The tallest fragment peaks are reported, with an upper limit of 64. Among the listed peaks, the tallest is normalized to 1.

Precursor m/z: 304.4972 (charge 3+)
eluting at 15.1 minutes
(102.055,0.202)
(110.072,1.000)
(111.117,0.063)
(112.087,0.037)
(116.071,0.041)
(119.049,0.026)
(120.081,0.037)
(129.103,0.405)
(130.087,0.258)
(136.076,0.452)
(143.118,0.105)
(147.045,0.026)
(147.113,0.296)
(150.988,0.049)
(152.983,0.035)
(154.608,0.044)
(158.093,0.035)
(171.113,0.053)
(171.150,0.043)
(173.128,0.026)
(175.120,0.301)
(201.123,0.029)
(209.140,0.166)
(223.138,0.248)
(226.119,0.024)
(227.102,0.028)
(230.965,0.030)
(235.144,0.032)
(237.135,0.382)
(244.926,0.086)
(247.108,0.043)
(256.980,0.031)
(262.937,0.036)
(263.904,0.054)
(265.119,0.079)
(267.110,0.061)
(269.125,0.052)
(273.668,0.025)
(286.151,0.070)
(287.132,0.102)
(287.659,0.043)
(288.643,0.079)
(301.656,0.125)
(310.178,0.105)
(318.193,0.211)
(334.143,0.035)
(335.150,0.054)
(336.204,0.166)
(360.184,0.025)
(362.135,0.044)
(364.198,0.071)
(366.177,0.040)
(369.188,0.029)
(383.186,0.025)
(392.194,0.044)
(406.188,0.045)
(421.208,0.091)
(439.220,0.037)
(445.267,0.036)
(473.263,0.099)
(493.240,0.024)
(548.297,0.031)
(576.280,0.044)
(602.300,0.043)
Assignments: 102.055: Imm-E, 110.072: Imm-H, 129.103: y1-H2O, 130.087: y1-NH3, 136.076: Imm-Y, 147.113: y1, 209.140: a2, 237.135: b2, 267.110: int HE, 288.643: y4++, 301.656: b5++, 310.178: y2, 318.193: b3-H2O, 336.204: b3, 366.177: int VHE, 383.186: b6++, 421.208: y3-H2O, 439.220: y3, 445.267: a4, 473.263: b4, 576.280: y4, 602.300: b5
Call: HVVHEYK
Certainty: 0.99
PTMs: none
Theoretical neutral mass: 910.4661 Da
Explained intensity: 65%
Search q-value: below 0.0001

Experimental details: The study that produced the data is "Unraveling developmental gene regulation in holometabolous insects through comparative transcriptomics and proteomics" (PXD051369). Sample species: Bombyx mori. Experimental condition: material: whole animal; time: pupa, day 3 post-pupation; stage: pupa. Proteins were cut into peptides with trypsin. MS instrument: Orbitrap Exploris 480 | fragmentation: HCD.